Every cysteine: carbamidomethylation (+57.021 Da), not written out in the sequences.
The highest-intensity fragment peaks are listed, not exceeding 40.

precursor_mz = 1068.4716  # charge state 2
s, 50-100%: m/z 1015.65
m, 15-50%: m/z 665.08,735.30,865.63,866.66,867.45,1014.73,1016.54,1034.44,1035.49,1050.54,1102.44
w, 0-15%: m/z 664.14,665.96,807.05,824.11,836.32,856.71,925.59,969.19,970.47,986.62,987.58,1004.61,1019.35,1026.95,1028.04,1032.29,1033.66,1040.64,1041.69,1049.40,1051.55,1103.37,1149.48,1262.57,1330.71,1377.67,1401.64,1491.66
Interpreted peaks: 735.30 is y6 | 836.32 is y7 | 925.59 is y17++ | 970.47 is b10-NH3 | 1034.44 is y9 | 1035.49 is y9 M+1 | 1102.44 is b11 | 1103.37 is b11 M+1 | 1149.48 is y10 | 1262.57 is y11 | 1377.67 is y12 | 1401.64 is b14 | 1491.66 is y13
Candidates, best first:
1. NGDGTSLNDLDPTTPDNFDK | 90%
Calculated monoisotopic mass: 2134.9291 Da
Precursor error: -0.2 ppm
Share of listed intensity explained: 29%
Measured neutral mass: 2134.929 Da

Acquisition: The protease used was trypsin. Peptide fragmentation: CID. The fragment scans are low resolution (about ±0.5 m/z).